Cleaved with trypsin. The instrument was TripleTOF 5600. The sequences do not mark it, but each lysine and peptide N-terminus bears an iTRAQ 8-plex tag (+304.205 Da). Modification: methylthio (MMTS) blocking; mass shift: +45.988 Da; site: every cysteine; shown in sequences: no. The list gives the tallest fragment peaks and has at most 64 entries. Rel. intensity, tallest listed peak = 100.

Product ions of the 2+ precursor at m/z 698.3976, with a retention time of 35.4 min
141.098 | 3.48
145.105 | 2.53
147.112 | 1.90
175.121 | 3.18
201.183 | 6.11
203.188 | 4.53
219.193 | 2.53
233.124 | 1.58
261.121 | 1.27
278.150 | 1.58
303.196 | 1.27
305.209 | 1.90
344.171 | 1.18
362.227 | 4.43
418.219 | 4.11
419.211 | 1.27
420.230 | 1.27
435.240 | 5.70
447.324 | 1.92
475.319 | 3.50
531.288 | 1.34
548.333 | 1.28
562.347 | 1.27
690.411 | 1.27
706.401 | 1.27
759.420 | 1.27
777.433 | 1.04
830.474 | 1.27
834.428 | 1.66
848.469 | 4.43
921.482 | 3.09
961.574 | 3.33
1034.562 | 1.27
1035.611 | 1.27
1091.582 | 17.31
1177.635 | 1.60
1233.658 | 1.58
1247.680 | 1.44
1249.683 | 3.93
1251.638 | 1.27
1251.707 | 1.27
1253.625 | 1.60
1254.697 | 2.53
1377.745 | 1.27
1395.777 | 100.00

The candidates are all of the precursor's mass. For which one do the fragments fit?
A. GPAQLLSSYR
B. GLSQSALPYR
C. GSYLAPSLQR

Answer: B
Ion types: b and y; matched: 2 for A, 11 for B and 2 for C.

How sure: 99%
Explained peaks: 175.121 y1 | 435.240 y3 | 447.324 a2 | 475.319 b2 | 531.288 y4-NH3 | 562.347 b3 | 690.411 b4 | 706.401 y6 | 759.420 b5-H2O | 777.433 b5 | 830.474 b6-H2O | 848.469 b6 | 921.482 y8 | 961.574 b7 | 1034.562 y9